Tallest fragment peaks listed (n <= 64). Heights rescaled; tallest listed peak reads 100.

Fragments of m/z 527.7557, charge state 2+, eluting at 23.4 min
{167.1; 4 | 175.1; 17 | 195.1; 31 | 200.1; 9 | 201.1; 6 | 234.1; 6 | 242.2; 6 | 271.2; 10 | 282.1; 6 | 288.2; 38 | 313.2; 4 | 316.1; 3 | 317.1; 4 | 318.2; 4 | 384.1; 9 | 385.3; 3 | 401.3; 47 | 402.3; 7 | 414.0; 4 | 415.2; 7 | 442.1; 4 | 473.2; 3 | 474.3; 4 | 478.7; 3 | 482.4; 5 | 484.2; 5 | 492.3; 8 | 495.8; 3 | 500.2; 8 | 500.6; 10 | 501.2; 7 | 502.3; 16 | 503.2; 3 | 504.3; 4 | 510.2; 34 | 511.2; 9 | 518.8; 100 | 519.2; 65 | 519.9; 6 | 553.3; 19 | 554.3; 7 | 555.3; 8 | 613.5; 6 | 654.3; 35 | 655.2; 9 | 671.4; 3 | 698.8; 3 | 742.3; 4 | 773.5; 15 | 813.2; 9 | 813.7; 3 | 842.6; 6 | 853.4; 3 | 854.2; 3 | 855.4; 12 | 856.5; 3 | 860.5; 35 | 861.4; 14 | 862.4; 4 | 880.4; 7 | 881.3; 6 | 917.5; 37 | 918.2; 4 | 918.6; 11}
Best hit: HGSC[Carbamidomethyl]LVPER
Match probability: 0.99
Mods: carbamidomethylation on C4; Theoretical neutral mass: 1053.5026 Da; Bond coverage: 7 of 8; Protein match: Attractin/MKLN-like beta-propeller domain-containing protein (AB1Y20_010419, A0AB34IQQ6); Protein positions: 169-177; Protein's organism: Prymnesium parvum; Neutral mass: 1053.497 Da; Order taken from the database: P7-E8
What each peak is:
mz,ion
518.8,parent-H2O++
401.3,y3
917.5,y8
860.5,y7
654.3,b6
195.1,b2
175.1,y1
773.5,y6
861.4,y7 isotope
655.2,b6 isotope
500.2,y4
555.3,b5
402.3,y3 isotope
880.4,b8
613.5,y5
282.1,b3
167.1,a2

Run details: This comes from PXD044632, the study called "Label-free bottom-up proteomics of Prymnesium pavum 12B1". The biological material was derived from Prymnesium parvum. Conditions of this sample: strain: 12B1; material: lyophilized cell pellet; extract: tryptic peptides (urea/SDS lysate). Protease for the digest: trypsin. Peptides were fragmented with CID and the spectra were recorded on Orbitrap Fusion. The fragment scans are low resolution (about ±0.5 m/z).